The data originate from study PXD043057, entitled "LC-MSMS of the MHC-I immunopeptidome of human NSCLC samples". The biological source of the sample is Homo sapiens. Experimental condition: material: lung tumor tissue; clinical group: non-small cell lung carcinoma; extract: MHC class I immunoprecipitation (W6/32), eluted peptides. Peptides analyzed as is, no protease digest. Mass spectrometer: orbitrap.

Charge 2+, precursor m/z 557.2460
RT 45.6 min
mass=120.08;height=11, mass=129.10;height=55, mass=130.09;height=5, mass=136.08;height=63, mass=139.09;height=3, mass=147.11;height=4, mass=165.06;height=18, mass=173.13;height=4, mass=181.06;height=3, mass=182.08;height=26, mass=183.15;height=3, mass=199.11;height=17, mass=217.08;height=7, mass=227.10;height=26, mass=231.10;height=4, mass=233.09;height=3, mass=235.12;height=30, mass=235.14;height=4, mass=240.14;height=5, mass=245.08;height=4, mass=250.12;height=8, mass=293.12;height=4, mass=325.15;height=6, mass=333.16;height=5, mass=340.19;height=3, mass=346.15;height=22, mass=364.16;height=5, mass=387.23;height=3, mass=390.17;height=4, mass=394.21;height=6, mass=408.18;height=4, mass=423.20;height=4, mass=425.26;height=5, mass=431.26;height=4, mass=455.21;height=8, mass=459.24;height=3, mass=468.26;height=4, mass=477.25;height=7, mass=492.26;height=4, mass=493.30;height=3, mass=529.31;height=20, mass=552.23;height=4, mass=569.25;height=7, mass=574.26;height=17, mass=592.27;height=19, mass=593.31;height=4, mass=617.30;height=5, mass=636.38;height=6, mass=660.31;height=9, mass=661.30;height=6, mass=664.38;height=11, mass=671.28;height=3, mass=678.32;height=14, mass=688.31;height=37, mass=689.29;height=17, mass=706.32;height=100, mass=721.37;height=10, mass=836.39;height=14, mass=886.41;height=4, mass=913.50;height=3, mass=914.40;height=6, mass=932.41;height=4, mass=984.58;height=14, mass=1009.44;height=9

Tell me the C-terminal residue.
Tyrosine (Y).

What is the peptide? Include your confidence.
- HPEIDNPEY 99%

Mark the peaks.
136.08 is imm(Y); 182.08 is y1; 199.11 is internal PE-CO; 227.10 is internal PE; 235.12 is b2; 293.12 is y2-H2O; 340.19 is internal PEI; 346.15 is b3-H2O; 364.16 is b3; 390.17 is y3-H2O; 408.18 is y3; 455.21 is internal PEID; 459.24 is b4-H2O; 477.25 is b4; 569.25 is internal PEIDN; 574.26 is b5-H2O; 592.27 is b5; 678.32 is a6; 688.31 is b6-H2O; 689.29 is b6-NH3; 706.32 is b6; 914.40 is b8-H2O; 932.41 is b8

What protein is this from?
Calreticulin (CALR, P27797), residues 291 to 299.

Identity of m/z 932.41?
At m/z 932.41: b8, corresponding to the first 8 residues (HPEIDNPE), charge 1+.